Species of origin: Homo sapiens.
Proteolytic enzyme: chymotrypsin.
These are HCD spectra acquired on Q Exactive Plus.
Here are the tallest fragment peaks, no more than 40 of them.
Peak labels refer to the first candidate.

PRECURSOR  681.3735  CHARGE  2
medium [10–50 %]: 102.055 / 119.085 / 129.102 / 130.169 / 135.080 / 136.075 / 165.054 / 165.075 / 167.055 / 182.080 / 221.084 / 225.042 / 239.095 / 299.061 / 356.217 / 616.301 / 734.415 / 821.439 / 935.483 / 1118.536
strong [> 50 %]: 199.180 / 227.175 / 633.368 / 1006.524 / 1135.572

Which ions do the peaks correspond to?
182.080 (y1) | 633.368 (y5) | 734.415 (y6) | 821.439 (y7) | 935.483 (y8) | 1006.524 (y9) | 1135.572 (y10) | 227.175 (b2) | 356.217 (b3) | 1118.536 (y10-NH3) | 199.180 (a2) | 102.055 (immonium E) | 136.075 (immonium Y)

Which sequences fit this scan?
LLEANSTPVRVY - confident

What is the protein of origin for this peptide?
Isoform 2 of Pleckstrin homology domain-containing family B member 1 (PLEKHB1, Q9UF11-2), residues 123 to 134.